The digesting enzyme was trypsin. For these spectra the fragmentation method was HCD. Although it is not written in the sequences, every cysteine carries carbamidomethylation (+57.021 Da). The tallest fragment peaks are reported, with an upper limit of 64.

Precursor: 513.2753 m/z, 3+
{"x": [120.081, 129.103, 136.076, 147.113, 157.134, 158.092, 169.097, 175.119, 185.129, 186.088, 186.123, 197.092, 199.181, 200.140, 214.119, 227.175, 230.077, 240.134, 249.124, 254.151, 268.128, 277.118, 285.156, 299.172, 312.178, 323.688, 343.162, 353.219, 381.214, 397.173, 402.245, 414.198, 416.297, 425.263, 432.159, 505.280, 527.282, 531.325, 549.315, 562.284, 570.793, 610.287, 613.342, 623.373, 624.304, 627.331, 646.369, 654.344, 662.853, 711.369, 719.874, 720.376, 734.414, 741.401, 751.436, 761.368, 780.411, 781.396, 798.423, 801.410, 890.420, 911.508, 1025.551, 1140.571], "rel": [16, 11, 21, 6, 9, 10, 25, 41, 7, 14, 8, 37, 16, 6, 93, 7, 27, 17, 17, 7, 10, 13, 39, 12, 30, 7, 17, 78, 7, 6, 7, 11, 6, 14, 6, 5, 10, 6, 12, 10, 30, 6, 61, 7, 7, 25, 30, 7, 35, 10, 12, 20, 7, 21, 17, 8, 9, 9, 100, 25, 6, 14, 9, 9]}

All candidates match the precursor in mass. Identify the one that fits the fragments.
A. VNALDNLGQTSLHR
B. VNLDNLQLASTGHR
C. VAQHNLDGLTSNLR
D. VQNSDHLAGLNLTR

Option A. Matches (b and y ions) = 15 for A, 6 for B, 4 for C and 2 for D.

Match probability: 99%
Labelled peaks:
  175.119 y1+
  312.178 y2+
  425.263 y3+
  613.342 y5+
  741.401 y6+
  798.423 y7+
  911.508 y8+
  1025.551 y9+
  1140.571 y10+
  570.793 y10++
  627.331 y11++
  662.853 y12++
  719.874 y13++
  214.119 b2+
  285.156 b3+
  158.092 y1-NH3+
  780.411 y7-H2O+
  781.396 y7-NH3+
  562.284 y10-NH3++
  654.344 y12-NH3++
  197.092 b2-NH3+
  268.128 b3-NH3+
  381.214 b4-NH3+
  610.287 b6-NH3+
  186.123 a2+
  157.134 int. AL-CO
  185.129 int. AL
  186.088 int. NA
  230.077 int. DN
  299.172 int. NAL
  343.162 int. LDN
  414.198 int. NALD
  720.376 y13++ M+1